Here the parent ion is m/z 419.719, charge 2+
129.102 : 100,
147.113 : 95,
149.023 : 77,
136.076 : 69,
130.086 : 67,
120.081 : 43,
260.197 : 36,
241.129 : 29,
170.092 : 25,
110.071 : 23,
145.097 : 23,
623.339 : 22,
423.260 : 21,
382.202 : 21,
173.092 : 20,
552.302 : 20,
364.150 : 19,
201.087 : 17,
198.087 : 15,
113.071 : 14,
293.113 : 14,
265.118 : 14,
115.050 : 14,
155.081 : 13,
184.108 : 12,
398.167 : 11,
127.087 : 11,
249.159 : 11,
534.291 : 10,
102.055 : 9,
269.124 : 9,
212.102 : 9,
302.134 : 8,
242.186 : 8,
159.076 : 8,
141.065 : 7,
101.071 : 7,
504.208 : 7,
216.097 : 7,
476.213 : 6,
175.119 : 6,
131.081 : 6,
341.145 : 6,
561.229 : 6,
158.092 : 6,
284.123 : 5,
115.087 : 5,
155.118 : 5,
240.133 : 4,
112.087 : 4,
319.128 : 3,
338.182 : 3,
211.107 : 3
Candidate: GGTAEYLK (0.99)
Molecular formula: C37H59N9O13
Matched intensity: 68%
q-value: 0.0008
Measured neutral mass: 837.423 Da
Explained peaks:
Imm-E: 102.06
b2+: 115.05
y1-H2O+: 129.10
y1-NH3+: 130.09
internal-GT-CO: 131.08
Imm-Y: 136.08
internal-GT-H2O: 141.07
internal-TA-CO: 145.10
y1+: 147.11
internal-TA-H2O: 155.08
internal-GT: 159.08
internal-TA: 173.09
b3-H2O+: 198.09
internal-AE: 201.09
b3+: 216.10
y2-H2O+: 242.19
y2+: 260.20
internal-EY-CO: 265.12
b4-H2O+: 269.12
internal-TAE-H2O: 284.12
internal-EY: 293.11
internal-TAE: 302.13
internal-AEY: 364.15
y7-H2O++: 382.20
b5-H2O+: 398.17
y3+: 423.26
y4-H2O+: 534.29
y4+: 552.30
b6-H2O+: 561.23
y5+: 623.34

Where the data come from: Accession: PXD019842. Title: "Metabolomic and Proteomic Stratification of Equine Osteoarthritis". The sample analysed here came from Equus caballus. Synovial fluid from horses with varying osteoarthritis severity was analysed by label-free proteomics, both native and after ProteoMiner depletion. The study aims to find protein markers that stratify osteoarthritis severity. Protease: trypsin. Measurements were performed with Q Exactive as the instrument.